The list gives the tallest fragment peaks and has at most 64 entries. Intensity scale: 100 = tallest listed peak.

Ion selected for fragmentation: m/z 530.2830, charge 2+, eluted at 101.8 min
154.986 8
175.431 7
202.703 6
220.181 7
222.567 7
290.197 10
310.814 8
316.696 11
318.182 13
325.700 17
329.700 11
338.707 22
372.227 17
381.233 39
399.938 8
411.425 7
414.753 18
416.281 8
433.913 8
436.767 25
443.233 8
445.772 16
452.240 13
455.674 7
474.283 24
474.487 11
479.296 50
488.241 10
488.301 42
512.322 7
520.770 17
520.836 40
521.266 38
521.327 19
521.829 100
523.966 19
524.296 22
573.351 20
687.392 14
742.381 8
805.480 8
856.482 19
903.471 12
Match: GVDTNVRIW [fairly confident]
PTMs: none; Chemical formula: C47H74N14O14; Monoisotopic mass: 1058.5509 Da; Protein's organism: Homo sapiens; Measured neutral mass: 1058.551 Da; Residues the ladder does not order: G1-V2, D3-T4, I8-W9
Fragment annotation: {"y2": 318.182, "y3": 474.283, "y4": 573.351, "y5": 687.392, "y7": 903.471, "y7 2+": 452.240, "b7": 742.381, "y7-H2O 2+": 443.233}

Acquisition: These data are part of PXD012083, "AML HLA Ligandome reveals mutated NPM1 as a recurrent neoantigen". Organism: Homo sapiens. Sample preparation did not include digestion with a protease. Spectra were acquired by CID fragmentation.